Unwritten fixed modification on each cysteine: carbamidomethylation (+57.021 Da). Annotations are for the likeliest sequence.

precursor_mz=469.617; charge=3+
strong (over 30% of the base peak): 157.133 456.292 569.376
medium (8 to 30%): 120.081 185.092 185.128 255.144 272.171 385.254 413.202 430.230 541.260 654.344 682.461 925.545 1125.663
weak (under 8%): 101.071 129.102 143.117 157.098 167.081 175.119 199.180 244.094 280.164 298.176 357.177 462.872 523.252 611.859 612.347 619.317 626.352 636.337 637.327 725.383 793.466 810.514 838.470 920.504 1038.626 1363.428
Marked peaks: 101.071 imm Q, 157.098 int PS-CO, 157.133 a2, 167.081 int PS-H2O, 175.119 y1, 185.092 int PS, 185.128 b2, 244.094 int DQ, 255.144 y2-NH3, 272.171 y2, 280.164 int LPS-H2O, 298.176 int LPS, 357.177 int LDQ, 385.254 y3, 413.202 int PSLD, 456.292 y4, 541.260 int PSLDQ, 569.376 y5, 611.859 y11++, 654.344 int PSLDQL, 682.461 y6, 725.383 b7, 810.514 y7, 838.470 b8, 925.545 y8, 1038.626 y9, 1125.663 y10
Suggested sequence: ALPSLDQLLALPR
ID confidence: uncertain, 50%
Not ruled out: ALPSIDQLLALPR - uncertain, 50%
Leucine and isoleucine cannot be told apart here.
Neutral mass: 1405.829 Da

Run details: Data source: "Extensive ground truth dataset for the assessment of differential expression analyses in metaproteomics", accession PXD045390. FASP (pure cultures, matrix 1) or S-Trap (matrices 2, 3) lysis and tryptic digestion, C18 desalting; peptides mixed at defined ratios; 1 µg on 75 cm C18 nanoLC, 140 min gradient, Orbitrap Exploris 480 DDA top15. Proteolytic enzyme: trypsin. Fragmentation was carried out by HCD, with Orbitrap Exploris 480 as the instrument.